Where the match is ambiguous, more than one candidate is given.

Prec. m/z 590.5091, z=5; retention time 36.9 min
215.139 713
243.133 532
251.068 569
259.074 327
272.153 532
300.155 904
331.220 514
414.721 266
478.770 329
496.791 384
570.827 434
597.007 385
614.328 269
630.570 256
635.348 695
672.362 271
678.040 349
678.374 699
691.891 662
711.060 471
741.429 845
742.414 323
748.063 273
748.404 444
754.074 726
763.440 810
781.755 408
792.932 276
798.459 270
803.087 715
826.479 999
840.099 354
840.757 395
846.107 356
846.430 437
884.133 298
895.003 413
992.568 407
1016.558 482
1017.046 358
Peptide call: IGELEM(+15.99)EVNEHGIVIEALKGVEPDRR
How sure: 99%
Monoisotopic mass: 2947.5073 Da
Precursor mass error: +0.6 ppm
Intensity explained: 63%
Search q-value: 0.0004
Measured neutral mass: 2947.509 Da
Peaks accounted for: y2 331.220; y4^2 272.153; y7^2 414.721; y8^2 478.770; y10^2 570.827; y11^2 635.348; y12^2 691.891; y13^2 741.429; y15^2 826.479; y16^2 895.003; y16^3 597.007; y18^2 1016.558; y18^3 678.040; y19^3 711.060; y20^3 754.074; y21^3 803.087; y22^3 846.107; b3 300.155; internal-EL-28 215.139; internal-EL 243.133; y18^3 iso1 678.374

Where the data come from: The origin of the sample is Pocillopora acuta. Sample details: material: whole larvae (pool of 10); time: planula larva. The proteins were cleaved with trypsin. Precursors were fragmented using HCD; instrument: Q Exactive HF.